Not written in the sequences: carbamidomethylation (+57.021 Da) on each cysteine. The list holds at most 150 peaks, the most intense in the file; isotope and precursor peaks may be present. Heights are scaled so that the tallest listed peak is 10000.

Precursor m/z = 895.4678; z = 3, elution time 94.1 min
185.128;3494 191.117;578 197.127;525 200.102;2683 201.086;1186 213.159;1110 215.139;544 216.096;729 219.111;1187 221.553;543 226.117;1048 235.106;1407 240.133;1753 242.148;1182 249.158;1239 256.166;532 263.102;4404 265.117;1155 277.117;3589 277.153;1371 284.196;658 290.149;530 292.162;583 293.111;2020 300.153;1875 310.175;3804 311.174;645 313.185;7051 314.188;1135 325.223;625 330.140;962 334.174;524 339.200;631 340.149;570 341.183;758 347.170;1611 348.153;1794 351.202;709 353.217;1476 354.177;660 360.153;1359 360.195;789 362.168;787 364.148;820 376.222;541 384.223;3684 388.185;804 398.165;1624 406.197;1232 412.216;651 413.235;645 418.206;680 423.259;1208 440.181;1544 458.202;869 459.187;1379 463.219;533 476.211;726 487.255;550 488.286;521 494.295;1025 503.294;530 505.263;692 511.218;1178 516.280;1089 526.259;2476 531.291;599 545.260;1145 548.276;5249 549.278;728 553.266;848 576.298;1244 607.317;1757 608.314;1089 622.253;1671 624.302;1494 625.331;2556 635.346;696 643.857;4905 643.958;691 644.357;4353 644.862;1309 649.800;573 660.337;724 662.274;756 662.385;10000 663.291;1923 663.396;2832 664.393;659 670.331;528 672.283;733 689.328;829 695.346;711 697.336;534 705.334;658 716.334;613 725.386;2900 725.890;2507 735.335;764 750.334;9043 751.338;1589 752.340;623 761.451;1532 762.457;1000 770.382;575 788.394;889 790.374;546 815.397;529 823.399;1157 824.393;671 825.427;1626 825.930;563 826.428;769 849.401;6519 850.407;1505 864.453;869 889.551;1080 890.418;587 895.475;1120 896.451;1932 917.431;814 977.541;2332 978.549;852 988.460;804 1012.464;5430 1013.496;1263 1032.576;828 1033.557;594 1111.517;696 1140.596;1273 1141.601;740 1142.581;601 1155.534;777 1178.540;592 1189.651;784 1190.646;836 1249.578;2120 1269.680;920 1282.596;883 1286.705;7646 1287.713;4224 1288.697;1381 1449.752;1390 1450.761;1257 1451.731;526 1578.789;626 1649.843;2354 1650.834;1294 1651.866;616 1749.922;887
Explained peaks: 662.39 = y6, 1286.71 = y12, 313.19 = b3, 643.86 = y12++, 644.36 = y12++ isotope, 1287.71 = y12 isotope, 310.18 = y2, 384.22 = b4, 185.13 = b2, 725.39 = y13++, 625.33 = internal-PGNEKV, 725.89 = y13++ isotope, 526.26 = internal-PGNEK, 1649.84 = y15, 300.15 = internal-VAE, 348.15 = internal-AFE, 240.13 = internal-PAA, 825.43 = y15++, 398.17 = internal-PGNE, 347.17 = internal-QAF, 440.18 = internal-FEY, 761.45 = y7, 353.22 = internal-PAAL, 1449.75 = y13, 644.86 = y12++ 2nd isotope, 1650.83 = y15 isotope, 1450.76 = y13 isotope, 406.20 = internal-EYL, 423.26 = y3, 511.22 = internal-AFEY, 823.40 = b7, 314.19 = b3 isotope, 516.28 = internal-PAALY, 889.55 = y8, 494.30 = y4, 762.46 = y7 isotope, 1269.68 = y12-NH3, 553.27 = internal-FEYL, 1190.65 = y11 isotope, 364.15 = internal-AEY, 388.19 = internal-EYL-H2O, 1189.65 = y11, 826.43 = y15++ 2nd isotope, 476.21 = internal-QAFE, 660.34 = b6, 635.35 = y12-NH3++, 505.26 = internal-EYLV, 284.20 = internal-LVA, 413.24 = internal-LVAE, 339.20 = internal-VPAA, 325.22 = internal-KVP, 1142.58 = y20-NH3++, 531.29 = b5, 292.16 = y2-H2O, 825.93 = y15++ isotope, 376.22 = internal-YLV, 463.22 = internal-VAEY, 256.17 = internal-AAL, 503.29 = a5
Likeliest peptide: AIQAFEYLVAEYPGNEKVPAALYK
Conf.: 0.99
Molecular formula: C127H190N28O36
Precursor error: -3.0 ppm
Explained intensity: 48%
Backbone bonds with an ion: 16 of 23
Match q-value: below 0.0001
Source protein: Putative Tol-Pal system protein YbgF (NITMOv2_3693, A0A0K2GGJ8)
Taxon: Nitrospira moscoviensis
Neutral mass: 2683.382 Da

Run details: The sample was prepared from Nitrospira moscoviensis. The sample: run type: fraction series; strain: M-1; genome: NZ_CP011801.1; material: cells; medium: NOB mineral salts medium with nitrite; setting: membrane bioreactor, steady state; extract: soluble protein fraction, high pH reversed-phase fractionated; fraction: high pH fraction 6. The enzyme used for digestion was trypsin. Source instrument: Q Exactive.